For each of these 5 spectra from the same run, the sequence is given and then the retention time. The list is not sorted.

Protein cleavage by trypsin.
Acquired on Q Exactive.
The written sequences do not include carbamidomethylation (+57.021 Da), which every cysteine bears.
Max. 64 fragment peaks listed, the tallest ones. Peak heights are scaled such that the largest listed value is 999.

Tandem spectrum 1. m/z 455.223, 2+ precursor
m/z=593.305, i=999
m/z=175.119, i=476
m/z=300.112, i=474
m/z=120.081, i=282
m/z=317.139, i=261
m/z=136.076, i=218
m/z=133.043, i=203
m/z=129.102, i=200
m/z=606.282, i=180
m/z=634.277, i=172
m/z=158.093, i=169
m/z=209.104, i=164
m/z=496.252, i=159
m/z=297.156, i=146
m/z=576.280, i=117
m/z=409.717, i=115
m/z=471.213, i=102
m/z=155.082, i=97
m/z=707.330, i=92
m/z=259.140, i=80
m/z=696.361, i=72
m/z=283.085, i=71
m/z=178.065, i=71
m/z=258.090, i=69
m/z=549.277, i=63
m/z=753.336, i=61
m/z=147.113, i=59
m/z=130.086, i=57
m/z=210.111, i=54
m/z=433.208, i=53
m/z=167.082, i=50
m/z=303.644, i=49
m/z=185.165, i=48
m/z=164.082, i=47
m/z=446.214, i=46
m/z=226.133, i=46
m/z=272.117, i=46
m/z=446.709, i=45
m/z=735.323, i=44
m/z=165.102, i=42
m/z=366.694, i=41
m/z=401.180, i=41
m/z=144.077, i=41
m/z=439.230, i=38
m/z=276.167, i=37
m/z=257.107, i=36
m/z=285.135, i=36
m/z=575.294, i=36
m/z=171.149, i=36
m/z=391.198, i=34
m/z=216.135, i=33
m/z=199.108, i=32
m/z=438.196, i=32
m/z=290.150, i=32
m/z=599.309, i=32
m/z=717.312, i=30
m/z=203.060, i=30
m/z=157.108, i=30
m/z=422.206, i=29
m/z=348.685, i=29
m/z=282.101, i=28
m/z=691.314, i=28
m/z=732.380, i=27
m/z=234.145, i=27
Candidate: CRPGYTR, 0.99
Interpreted peaks:
mz,ion
593.305,y5+
175.119,y1+
300.112,b2-NH3+
317.139,b2+
136.076,imm. Y
133.043,a1+
606.282,a5+
634.277,b5+
158.093,y1-NH3+
496.252,y4+
297.156,y5++
576.280,y5-NH3+
471.213,b4+
155.082,PG internal
707.330,a6+
259.140,y2-NH3+
446.214,prec-H2O++
446.709,prec-NH3++
735.323,b6+
366.694,y6-NH3++
439.230,y3+
276.167,y2+
575.294,y5-H2O+
717.312,b6-H2O+
157.108,y1-H2O+
422.206,y3-NH3+
732.380,y6-NH3+
RT (min): 22.5

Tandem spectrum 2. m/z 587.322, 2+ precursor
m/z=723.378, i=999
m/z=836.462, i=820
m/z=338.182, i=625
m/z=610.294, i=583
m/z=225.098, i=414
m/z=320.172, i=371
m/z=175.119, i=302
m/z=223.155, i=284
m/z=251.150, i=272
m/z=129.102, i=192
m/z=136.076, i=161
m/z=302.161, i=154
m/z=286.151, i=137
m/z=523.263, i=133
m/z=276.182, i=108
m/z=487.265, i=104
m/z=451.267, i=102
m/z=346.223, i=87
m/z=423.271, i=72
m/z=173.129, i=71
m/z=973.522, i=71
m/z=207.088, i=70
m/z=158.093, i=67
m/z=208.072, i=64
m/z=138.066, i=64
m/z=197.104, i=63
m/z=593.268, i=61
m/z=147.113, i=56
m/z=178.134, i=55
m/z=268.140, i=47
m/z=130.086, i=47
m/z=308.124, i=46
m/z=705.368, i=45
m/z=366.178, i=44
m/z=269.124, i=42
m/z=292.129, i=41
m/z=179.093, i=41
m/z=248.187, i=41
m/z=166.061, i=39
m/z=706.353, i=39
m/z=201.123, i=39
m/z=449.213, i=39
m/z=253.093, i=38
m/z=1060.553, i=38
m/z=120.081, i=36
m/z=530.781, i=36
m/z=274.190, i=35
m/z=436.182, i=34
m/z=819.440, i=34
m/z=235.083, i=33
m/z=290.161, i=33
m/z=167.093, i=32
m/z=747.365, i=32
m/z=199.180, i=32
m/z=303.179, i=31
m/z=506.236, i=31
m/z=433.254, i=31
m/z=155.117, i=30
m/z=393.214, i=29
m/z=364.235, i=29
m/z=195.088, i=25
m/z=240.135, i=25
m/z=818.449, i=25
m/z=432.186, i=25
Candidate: ISHLISGYQR, 0.99
Interpreted peaks:
mz,ion
723.378,y6+
836.462,y7+
338.182,b3+
610.294,y5+
225.098,SH internal
320.172,b3-H2O+
175.119,y1+
223.155,HL-CO internal
251.150,HL internal
136.076,imm. Y
286.151,y2-NH3+
523.263,y4+
487.265,y8++
451.267,b4+
423.271,a4+
173.129,a2+
973.522,y8+
207.088,SH-H2O internal
158.093,y1-NH3+
197.104,SH-CO internal
593.268,y5-NH3+
308.124,SGY internal
705.368,y6-H2O+
292.129,YQ internal
706.353,y6-NH3+
201.123,b2+
449.213,y3-NH3+
1060.553,y9+
530.781,y9++
436.182,SGYQ internal
819.440,y7-NH3+
303.179,y2+
506.236,y4-NH3+
433.254,b4-H2O+
364.235,HLI internal
818.449,y7-H2O+
RT (min): 41.9

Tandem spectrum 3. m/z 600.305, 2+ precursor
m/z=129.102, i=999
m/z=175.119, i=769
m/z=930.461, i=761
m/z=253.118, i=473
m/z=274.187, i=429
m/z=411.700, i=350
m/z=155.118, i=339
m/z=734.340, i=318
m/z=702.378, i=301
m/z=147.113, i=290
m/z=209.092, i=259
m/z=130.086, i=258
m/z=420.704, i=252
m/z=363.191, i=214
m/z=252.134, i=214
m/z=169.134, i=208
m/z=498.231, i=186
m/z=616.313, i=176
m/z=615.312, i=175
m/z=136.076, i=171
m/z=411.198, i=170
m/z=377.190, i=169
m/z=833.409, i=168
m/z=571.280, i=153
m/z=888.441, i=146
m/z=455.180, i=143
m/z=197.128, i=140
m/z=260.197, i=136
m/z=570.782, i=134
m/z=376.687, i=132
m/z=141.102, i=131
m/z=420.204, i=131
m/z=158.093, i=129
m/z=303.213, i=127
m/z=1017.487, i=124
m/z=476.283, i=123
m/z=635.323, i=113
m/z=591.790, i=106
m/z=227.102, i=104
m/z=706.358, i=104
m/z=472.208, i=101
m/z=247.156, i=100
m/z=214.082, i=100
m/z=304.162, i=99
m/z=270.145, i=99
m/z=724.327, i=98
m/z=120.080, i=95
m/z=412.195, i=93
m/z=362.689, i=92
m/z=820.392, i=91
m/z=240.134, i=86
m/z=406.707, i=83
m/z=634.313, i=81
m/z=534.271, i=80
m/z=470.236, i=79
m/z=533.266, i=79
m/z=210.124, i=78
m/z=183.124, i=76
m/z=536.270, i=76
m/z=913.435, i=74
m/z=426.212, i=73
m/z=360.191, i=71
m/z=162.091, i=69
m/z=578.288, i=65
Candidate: (+26)-REGEPETTVR, 0.85; alternatively other, 0.15
Interpreted peaks:
mz,ion
175.119,y1+
274.187,y2+
702.378,y6+
498.231,b4+
888.441,y8+
158.093,y1-NH3+
1017.487,y9+
476.283,y4+
591.790,prec-NH3++
724.327,b6+
470.236,a4+
183.124,b1+
RT (min): 25.6

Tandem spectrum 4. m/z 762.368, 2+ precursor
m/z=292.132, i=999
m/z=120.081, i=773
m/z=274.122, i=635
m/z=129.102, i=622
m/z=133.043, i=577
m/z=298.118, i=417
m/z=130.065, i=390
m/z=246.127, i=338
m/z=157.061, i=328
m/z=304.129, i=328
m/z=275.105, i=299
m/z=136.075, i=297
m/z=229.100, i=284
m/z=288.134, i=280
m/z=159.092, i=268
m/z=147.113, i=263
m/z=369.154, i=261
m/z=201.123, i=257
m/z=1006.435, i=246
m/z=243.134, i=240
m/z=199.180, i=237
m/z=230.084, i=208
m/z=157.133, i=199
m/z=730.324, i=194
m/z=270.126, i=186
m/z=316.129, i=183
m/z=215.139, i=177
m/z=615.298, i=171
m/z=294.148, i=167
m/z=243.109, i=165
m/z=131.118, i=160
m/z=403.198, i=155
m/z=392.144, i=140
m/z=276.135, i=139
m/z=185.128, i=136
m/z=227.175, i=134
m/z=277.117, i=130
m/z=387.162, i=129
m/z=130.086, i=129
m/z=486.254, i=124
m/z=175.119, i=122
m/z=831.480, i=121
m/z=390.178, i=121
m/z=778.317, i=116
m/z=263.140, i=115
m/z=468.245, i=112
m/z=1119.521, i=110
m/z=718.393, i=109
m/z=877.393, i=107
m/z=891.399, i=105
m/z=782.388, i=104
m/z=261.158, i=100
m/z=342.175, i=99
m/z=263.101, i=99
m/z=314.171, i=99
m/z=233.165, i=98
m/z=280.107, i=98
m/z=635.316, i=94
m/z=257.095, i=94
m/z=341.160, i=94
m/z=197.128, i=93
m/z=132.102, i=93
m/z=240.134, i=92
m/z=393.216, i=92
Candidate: DLKEEDFELLCL, 0.99
Interpreted peaks:
mz,ion
292.132,y2+
120.081,imm. F
274.122,y2-H2O+
133.043,imm. C(cam)
201.123,a2+
1006.435,b8+
730.324,b6+
615.298,b5+
392.144,EDF internal
486.254,b4+
468.245,b4-H2O+
1119.521,b9+
877.393,b7+
132.102,y1+
RT (min): 80.1

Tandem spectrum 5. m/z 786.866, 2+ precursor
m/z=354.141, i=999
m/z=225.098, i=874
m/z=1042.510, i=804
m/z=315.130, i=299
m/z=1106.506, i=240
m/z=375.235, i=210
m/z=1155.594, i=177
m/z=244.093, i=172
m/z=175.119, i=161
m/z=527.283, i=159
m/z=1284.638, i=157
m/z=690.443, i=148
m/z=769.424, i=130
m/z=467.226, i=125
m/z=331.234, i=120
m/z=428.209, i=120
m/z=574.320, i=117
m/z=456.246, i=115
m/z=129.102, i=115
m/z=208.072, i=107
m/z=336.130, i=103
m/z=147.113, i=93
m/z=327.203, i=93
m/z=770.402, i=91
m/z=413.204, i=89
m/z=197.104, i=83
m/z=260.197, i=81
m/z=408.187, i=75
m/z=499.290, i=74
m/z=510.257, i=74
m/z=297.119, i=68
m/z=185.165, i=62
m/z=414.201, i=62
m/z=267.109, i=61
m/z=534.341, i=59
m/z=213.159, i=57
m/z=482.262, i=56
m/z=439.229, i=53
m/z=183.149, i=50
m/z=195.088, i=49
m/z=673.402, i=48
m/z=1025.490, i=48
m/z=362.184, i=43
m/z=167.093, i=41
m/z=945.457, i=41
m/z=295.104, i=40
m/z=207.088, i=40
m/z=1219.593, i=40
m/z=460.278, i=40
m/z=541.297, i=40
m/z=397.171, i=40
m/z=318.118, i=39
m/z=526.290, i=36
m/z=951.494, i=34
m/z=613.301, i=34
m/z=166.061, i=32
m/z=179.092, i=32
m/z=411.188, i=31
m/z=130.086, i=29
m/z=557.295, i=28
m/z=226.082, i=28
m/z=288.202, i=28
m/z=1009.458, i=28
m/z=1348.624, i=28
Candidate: SHELPCGQTQM(ox)IR, 0.99
Interpreted peaks:
mz,ion
354.141,b3+
225.098,b2+
1042.510,y9-CH4SO+
1106.506,y9+
1155.594,y10-CH4SO+
175.119,y1+
1284.638,y11-CH4SO+
467.226,b4+
336.130,b3-H2O+
197.104,a2+
439.229,a4+
945.457,y8-CH4SO+
207.088,b2-H2O+
1219.593,y10+
288.202,y2+
1009.458,y8+
1348.624,y11+
RT (min): 29.6